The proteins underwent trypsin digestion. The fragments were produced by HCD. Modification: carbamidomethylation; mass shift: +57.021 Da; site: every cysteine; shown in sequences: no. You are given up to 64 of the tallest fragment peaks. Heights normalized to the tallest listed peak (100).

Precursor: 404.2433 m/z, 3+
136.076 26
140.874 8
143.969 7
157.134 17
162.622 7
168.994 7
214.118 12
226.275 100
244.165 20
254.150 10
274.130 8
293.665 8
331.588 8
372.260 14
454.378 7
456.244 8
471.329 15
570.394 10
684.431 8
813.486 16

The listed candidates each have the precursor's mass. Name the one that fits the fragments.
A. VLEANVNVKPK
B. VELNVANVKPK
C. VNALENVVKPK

Answer: C

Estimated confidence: 0.99
Fragment ions: 244.165 is y(2)+; 813.486 is y(7)+; 471.329 is y(4)+; 372.260 is y(3)+; 214.118 is b(2)+; 570.394 is y(5)+; 456.244 is internal LENV; 684.431 is y(6)+